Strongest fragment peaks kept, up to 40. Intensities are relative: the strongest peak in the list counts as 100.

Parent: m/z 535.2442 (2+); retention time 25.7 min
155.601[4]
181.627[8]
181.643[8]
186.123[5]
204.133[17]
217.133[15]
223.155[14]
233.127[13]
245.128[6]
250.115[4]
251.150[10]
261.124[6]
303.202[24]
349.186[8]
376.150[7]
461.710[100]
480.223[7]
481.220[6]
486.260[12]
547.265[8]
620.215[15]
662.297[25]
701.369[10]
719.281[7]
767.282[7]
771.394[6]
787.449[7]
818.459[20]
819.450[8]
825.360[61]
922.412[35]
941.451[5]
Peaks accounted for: {"204.133": "y2+ +GK", "303.202": "y3+ +V", "547.265": "y5+ +ED", "662.297": "y6+ +D", "825.360": "y7+ +Y", "922.412": "y8+ +P", "461.710": "y8++", "245.128": "b2+ +FP", "767.282": "b6+", "186.123": "y2-H2O+", "217.133": "a2+", "233.127": "internal PY-CO", "261.124": "internal PY", "376.150": "internal PYD", "620.215": "internal PYDED", "719.281": "internal PYDEDV"}
Candidates, best first:
1. FPYDEDVGK (firm, 99%)
PTMs: none
Monoisotopic mass: 1068.4764 Da
Precursor mass error: -2.4 ppm
Matched intensity: 71%
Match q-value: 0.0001
Protein match: Vacuolar protein sorting/targeting protein VPS10 (PEP1, P32319)
Location: 965-973
Observed mass: 1068.474 Da
Stretches of unproven order: E5-D6, G8-K9

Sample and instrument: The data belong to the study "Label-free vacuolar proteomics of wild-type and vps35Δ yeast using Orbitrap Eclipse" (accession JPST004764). The biological material was derived from Saccharomyces cerevisiae. The sample: strain: BY4741; material: isolated vacuoles; genotype: vps35 deletion; time: stationary phase. The peptides result from digestion with trypsin. Setup: Orbitrap Eclipse, HCD.